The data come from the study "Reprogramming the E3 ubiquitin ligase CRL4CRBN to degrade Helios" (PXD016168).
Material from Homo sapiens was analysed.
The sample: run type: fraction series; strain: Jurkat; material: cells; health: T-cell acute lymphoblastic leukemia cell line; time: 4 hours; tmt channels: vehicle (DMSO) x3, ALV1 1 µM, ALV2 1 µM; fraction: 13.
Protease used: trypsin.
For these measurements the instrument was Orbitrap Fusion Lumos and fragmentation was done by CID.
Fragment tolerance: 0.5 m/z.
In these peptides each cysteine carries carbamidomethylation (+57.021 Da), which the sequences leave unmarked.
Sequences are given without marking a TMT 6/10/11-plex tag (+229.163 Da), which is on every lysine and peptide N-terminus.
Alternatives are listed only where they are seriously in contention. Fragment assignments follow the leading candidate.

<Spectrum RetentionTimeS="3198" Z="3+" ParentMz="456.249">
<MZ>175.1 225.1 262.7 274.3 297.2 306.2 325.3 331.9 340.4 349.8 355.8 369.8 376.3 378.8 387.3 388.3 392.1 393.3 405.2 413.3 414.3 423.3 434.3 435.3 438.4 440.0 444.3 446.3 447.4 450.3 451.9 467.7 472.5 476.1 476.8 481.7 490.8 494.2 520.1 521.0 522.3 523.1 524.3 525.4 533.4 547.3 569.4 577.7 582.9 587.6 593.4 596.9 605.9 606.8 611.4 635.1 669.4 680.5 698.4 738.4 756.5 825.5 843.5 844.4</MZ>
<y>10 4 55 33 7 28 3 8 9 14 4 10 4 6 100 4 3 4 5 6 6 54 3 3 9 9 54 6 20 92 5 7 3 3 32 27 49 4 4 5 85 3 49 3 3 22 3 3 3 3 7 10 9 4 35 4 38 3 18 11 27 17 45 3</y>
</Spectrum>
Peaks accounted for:
- y1, 175.1
- y4++, 262.7
- y2, 274.3
- y5++, 306.2
- y6++, 349.8
- b4-H2O++, 369.8
- b4++, 378.8
- y3, 387.3
- y3 M+1, 388.3
- b1, 393.3
- y7++, 423.3
- parent-H2O+++, 450.3
- b6-H2O++, 481.7
- b6++, 490.8
- b2, 522.3
- b2 M+1, 523.1
- y4, 524.3
- y4 M+1, 525.4
- b7++, 547.3
- y5-H2O, 593.4
- b8++, 596.9
- y5, 611.4
- b3, 669.4
- y6, 698.4
- b4-H2O, 738.4
- b4, 756.5
- b5-H2O, 825.5
- b5, 843.5
- b5 M+1, 844.4
Top candidate: YEFSSHIVR [99%]
Calculated mass: 1365.7244 Da
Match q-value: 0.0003
Order not shown by the fragments: none